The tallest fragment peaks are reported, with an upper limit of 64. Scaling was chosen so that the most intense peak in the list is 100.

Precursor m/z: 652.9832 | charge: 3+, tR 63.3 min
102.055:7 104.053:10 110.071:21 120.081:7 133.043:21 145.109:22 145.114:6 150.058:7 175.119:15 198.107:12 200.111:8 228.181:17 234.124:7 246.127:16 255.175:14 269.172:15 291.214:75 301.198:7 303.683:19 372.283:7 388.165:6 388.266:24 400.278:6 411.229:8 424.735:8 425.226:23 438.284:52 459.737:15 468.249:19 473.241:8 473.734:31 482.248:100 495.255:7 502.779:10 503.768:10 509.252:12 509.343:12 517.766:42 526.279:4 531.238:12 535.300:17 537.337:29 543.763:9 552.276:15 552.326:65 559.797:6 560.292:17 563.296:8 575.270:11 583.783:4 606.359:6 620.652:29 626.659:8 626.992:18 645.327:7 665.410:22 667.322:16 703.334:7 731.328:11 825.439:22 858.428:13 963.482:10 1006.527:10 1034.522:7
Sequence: [+144.1021]-RVHS[+79.9663]ENNAC[+57.0215]INFK[+144.1021]
Reliability: very strong
Calculated mass: 1955.9281 Da
Share of listed intensity explained: 57%
Bonds covered: 8 of 12
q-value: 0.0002
Species: Mus musculus
Precursor neutral mass: 1955.928 Da
Peak assignments: [(291.214, "y1"), (438.284, "y2"), (552.326, "y3"), (665.410, "y4"), (825.439, "y5"), (400.278, "b2"), (537.337, "b3"), (269.172, "b3++"), (531.238, "b7++"), (535.300, "y3-NH3"), (606.359, "b4-H3PO4"), (303.683, "b4-H3PO4++"), (425.226, "b6-H3PO4++"), (963.482, "b7-H3PO4"), (482.248, "b7-H3PO4++"), (1034.522, "b8-H3PO4"), (517.766, "b8-H3PO4++"), (372.283, "a2"), (509.343, "a3"), (388.165, "internal C[+57.0215]IN"), (102.055, "imm(E)"), (110.071, "imm(H)"), (120.081, "imm(F)"), (133.043, "imm(C(cam))"), (145.109, "intact tag")]

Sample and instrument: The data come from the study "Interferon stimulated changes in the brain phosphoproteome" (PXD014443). The sample analysed here came from Mus musculus. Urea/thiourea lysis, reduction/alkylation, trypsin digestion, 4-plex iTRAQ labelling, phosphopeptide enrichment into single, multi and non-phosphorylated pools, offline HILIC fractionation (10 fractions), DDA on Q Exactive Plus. The sample: material: primary astrocytes; extract: singly phosphorylated peptides; fraction: 2. Digestion of the proteins employed trypsin.